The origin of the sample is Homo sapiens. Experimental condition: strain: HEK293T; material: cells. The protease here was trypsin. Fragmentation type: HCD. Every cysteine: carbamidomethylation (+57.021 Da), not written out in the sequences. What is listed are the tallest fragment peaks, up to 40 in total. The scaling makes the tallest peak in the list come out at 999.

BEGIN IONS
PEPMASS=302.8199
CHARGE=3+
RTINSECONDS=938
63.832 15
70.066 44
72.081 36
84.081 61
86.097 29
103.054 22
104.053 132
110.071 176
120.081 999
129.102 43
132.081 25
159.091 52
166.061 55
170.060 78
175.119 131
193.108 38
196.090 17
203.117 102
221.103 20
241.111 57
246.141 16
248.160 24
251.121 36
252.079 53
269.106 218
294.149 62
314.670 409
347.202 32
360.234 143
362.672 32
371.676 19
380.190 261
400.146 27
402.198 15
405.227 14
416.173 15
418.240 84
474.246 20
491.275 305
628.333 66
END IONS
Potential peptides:
- FMHMGKR [high, 99%]
Modified residues: none
Calculated mass: 905.4364 Da
Precursor error: +1.6 ppm
Species: Homo sapiens
Peak annotations:
- 175.119: y1
- 360.234: y3
- 491.275: y4
- 246.141: y4²⁺
- 628.333: y5
- 314.670: y5²⁺
- 380.190: y6²⁺
- 416.173: b3
- 474.246: y4-NH3
- 371.676: y6-NH3²⁺
- 251.121: a2
- 241.111: int. MH-CO
- 269.106: int. MH
- 400.146: int. MHM
- 84.081: Imm-K-NH3
- 104.053: Imm-M
- 110.071: Imm-H
- 120.081: Imm-F